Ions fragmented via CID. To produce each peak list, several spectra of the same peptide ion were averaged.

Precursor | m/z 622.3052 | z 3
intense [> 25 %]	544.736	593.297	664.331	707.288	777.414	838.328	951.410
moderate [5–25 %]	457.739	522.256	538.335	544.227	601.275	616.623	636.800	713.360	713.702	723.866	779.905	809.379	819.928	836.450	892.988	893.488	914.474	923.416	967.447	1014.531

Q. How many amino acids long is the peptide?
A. Number of residues: 15.

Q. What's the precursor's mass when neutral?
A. Neutral mass = 3 × (m/z − 1.00728) = 1863.894 Da.

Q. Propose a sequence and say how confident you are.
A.
1. REEEYMLHLAAEFAR (prob. 0.99)

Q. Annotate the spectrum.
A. 457.74 (y8(2+)), 522.26 (y4), 544.23 (b4), 544.74 (b8(2+)), 593.30 (y5), 601.28 (b9(2+)), 616.62 (precursor-17(3+)), 636.80 (b10(2+)), 664.33 (y6), 707.29 (b5), 777.41 (y7), 838.33 (b6), 914.47 (y8), 923.42 (a7), 951.41 (b7)

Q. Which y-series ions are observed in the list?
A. y4, y5, y6, y7 and y8.

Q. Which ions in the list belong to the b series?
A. b4, b5, b6, b7, b8, b9 and b10.

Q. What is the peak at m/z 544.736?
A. You are looking at b8(2+) at m/z 544.736, which corresponds to the first 8 residues (REEEYMLH), charge 2+.